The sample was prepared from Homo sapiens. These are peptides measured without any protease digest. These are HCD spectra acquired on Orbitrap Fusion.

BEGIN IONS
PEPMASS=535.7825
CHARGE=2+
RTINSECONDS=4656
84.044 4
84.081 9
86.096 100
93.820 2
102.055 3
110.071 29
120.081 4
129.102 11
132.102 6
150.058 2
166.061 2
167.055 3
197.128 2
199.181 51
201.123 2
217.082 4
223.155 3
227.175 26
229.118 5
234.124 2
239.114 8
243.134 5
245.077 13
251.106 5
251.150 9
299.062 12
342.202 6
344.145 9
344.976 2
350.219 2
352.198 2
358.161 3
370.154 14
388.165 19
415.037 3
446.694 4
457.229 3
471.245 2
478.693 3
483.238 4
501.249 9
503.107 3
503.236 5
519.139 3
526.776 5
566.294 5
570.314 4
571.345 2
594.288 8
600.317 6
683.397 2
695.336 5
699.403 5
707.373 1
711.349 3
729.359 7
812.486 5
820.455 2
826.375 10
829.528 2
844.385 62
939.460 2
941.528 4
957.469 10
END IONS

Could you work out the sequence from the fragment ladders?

Taking the precursor at m/z 535.7825 with its charge of 2+, we get a neutral mass of 1069.550 Da.

Start at 19.018 (water plus a proton) and follow the y series from the C-terminus:
y1 150.058: +131.040 = M
y2 251.106: +101.048 = T
y3 388.165: +137.059 = H
y4 501.249: +113.084 = L/I
y5 600.317: +99.068 = V
y6 729.359: +129.042 = E
y7 844.385: +115.026 = D
y8 957.469: +113.084 = L/I
MH+ - last y ion: 113.09 = L/I

With a proton (1.007) as the starting point, the b ladder from the N-terminus reads:
b2 227.175: +226.168 = a gap consistent with L/I + L/I
b3 342.202: +115.027 = D
b4 471.245: +129.043 = E
b5 570.314: +99.069 = V
b6 683.397: +113.083 = L/I
b7 820.455: +137.058 = H
MH+ - H2O - last b ion: 232.09 = a gap that may be M + T (this step gives no order)

The assignment is LLDEVLHTM, and calculation gives its mass as 1069.548 Da. Telling L from I takes more than these masses.

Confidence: 0.99
Fragment assignments: immonium E-H2O = 84.044 | immonium L/I = 86.096 | immonium E = 102.055 | immonium H = 110.071 | y(1) = 150.058 | a(2) = 199.181 | int LD-CO = 201.123 | int DE-CO = 217.082 | int LH-CO = 223.155 | b(2) = 227.175 | int LD = 229.118 | int HT = 239.114 | int DE = 245.077 | y(2) = 251.106 | int LH = 251.150 | b(3) = 342.202 | int DEV = 344.145 | int VLH = 350.219 | int LHT = 352.198 | int LDE = 358.161 | y(3)-H2O = 370.154 | y(3) = 388.165 | int LDEV = 457.229 | b(4) = 471.245 | y(4)-H2O = 483.238 | y(4) = 501.249 | p-H2O^2 = 526.776 | b(5) = 570.314 | y(5) = 600.317 | b(6) = 683.397 | y(6)-H2O = 711.349 | y(6) = 729.359 | b(7) = 820.455 | y(7)-H2O = 826.375 | y(7) = 844.385 | y(8)-H2O = 939.460 | y(8) = 957.469